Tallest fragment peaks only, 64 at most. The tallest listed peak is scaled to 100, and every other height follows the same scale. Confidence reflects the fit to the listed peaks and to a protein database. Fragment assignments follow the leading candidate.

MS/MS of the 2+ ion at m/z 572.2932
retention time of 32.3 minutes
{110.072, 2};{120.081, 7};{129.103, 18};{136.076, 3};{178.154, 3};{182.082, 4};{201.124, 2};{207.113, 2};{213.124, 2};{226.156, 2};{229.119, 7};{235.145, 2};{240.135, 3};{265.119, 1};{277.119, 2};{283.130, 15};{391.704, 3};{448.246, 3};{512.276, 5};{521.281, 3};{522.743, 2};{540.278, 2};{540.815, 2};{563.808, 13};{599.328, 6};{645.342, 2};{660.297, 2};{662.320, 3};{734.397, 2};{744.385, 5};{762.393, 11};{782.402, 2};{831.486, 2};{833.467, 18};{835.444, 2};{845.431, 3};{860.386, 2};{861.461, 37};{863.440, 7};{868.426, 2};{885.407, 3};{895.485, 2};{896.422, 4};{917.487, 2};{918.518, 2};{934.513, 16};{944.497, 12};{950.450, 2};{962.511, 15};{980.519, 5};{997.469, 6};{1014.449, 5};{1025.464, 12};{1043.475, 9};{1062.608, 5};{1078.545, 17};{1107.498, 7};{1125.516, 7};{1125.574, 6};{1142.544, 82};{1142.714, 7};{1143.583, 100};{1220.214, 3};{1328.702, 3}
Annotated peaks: y1 = 182.082, y2 = 283.130, b5 = 599.328, b6 = 762.393, b7 = 861.461, b8 = 962.511, y2-H2O = 265.119, b8-H2O = 944.497, a6 = 734.397, a7 = 833.467, a8 = 934.513, precursor = 1143.583, immonium Y = 136.076
Leading candidate: NERAKYVTY - secure
Theoretical neutral mass: 1142.5720 Da | Mass error: -0.2 ppm | Bond coverage: 4 of 8 | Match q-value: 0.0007 | From protein: Kelch repeat and BTB domain-containing protein 2 (KBTBD2, Q8IY47) | Residues: 544-552 | Protein's organism: Homo sapiens
Looks chimeric with: KEM[Oxidation]EKSFEV (2+, m/z 571.77): b5 = 662.320, y7 = 885.407, b7 = 896.422, y8 = 1014.449, b8 = 1025.464

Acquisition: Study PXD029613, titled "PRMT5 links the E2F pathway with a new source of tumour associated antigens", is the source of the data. Sample species: Homo sapiens. Sample details: strain: HCT116; material: colon cancer cells. No enzymatic digestion preceded the measurement of these peptides. MS instrument: Orbitrap Fusion Lumos.